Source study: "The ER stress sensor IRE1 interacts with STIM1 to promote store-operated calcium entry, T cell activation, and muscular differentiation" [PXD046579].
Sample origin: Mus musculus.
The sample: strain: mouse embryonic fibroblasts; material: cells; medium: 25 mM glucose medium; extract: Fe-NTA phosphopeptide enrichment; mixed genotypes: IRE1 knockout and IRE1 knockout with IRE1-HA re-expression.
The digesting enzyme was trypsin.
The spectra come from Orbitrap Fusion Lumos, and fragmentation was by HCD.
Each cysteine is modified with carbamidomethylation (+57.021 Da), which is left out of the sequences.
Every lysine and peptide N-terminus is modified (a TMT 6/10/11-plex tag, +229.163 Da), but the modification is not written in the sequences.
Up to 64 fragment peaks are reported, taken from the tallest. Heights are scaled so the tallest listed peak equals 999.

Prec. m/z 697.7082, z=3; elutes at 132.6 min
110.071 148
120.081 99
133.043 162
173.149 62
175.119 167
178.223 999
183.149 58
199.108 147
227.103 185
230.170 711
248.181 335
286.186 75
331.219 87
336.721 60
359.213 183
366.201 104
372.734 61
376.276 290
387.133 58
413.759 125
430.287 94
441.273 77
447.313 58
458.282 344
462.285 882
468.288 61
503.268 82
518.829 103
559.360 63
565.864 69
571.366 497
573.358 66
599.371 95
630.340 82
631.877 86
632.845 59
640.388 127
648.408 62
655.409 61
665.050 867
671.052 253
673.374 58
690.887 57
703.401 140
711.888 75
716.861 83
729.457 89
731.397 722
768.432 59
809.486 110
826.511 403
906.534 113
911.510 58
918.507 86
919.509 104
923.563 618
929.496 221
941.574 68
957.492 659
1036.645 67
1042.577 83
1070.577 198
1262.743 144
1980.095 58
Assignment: EVLCPELPPGS(ph)AKR
Assignment confidence: 99%
PTMs: phosphorylation on S11
Elemental formula: C83[13C]8H154N21[15N]2O28PS
Calculated mass: 2090.1001 Da
Neutral mass: 2090.103 Da
Order not fixed by the main ion series: P5-E6, P8-K13
Annotated peaks: C(cam) immonium 133.04 | y1 175.12 | int. PE-CO 199.11 | int. PE 227.10 | cleaved tag 230.17 | a1 331.22 | y4-H3PO4²⁺ 336.72 | b1 359.21 | int. CPE 387.13 | y6-H3PO4²⁺ 413.76 | a2 430.29 | b2 458.28 | y7-H3PO4²⁺ 462.29 | y8-H3PO4²⁺ 518.83 | b3 571.37 | y10-H3PO4²⁺ 631.88 | p-H3PO4³⁺ 665.05 | a4 703.40 | y11-H3PO4²⁺ 711.89 | y5-H3PO4 729.46 | b4 731.40 | y12-H3PO4²⁺ 768.43 | y6-H3PO4 826.51 | y7-H3PO4 923.56 | a6 929.50 | b6 957.49 | y8-H3PO4 1036.65 | a7 1042.58 | b7 1070.58 | y10-H3PO4 1262.74